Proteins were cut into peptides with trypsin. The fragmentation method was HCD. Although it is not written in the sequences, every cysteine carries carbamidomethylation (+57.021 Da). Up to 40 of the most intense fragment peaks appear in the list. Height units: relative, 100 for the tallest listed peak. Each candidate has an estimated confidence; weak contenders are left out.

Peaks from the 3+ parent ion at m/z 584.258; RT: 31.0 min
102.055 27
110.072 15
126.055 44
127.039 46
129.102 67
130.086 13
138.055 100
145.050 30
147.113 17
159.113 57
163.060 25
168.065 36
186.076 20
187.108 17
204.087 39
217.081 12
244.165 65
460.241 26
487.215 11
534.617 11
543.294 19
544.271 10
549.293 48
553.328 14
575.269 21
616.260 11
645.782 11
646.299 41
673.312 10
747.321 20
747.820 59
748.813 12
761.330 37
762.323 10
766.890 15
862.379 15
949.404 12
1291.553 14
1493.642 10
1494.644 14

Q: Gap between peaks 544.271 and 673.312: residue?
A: Delta = 129.041; match: glutamate (E) (residue mass 129.043).

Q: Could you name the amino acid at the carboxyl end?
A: Lysine, i.e. K.

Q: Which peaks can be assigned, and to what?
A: 102.055 imm(E), 129.102 y1-H2O, 130.086 y1-NH3, 147.113 y1, 159.113 a2, 187.108 b2, 244.165 y2, 460.241 y4, 487.215 b9-NH3²⁺, 544.271 b5, 575.269 y5, 646.299 y6, 673.312 b6, 761.330 y7, 862.379 y8, 949.404 y9

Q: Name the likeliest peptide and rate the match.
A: SVKNDEESTDADSEPK [very strong, 99%]

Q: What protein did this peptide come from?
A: Cylicin-1 (CYLC1, P35663), residues 436 to 451.

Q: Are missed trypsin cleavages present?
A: After K3; 1 in total.

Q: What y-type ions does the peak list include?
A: y1, y2, y4, y5, y6, y7, y8 and y9.

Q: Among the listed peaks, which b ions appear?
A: b2, b5 and b6.